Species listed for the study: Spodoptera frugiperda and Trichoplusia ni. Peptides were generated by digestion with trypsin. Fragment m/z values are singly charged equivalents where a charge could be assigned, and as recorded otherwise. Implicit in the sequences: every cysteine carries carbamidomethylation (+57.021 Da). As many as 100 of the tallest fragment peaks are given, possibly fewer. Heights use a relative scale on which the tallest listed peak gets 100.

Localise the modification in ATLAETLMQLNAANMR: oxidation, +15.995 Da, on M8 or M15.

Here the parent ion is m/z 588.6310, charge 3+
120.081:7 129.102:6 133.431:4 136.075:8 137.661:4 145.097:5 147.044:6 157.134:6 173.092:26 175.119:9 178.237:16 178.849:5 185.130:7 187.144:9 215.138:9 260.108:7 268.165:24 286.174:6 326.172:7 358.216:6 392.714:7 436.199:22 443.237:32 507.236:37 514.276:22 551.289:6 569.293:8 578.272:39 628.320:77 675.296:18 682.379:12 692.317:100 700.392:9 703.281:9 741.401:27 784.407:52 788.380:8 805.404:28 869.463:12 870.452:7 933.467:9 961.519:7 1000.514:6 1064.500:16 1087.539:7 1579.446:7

For y4 at 507.236, y5 at 578.272 and y6 at 692.317, M15 gives a match and placement on M8 gives none. The modified residue is M15: ATLAETLMQLNAANM(ox)R.

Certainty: firm, 99%
Matched peaks: 145.097 (a2), 157.134 (int LA-CO), 173.092 (b2), 175.119 (y1), 185.130 (int LA), 187.144 (int TL-CO), 215.138 (int TL), 260.108 (int MQ), 268.165 (b3-H2O), 286.174 (b3), 436.199 (y3), 443.237 (y4-CH4SO), 507.236 (y4), 514.276 (y5-CH4SO), 569.293 (b6-H2O), 578.272 (y5), 628.320 (y6-CH4SO), 675.296 (y6-NH3), 682.379 (b7-H2O), 692.317 (y6), 700.392 (b7), 741.401 (y7-CH4SO), 788.380 (y7-NH3), 805.404 (y7), 869.463 (y8-CH4SO), 933.467 (y8), 1064.500 (y9)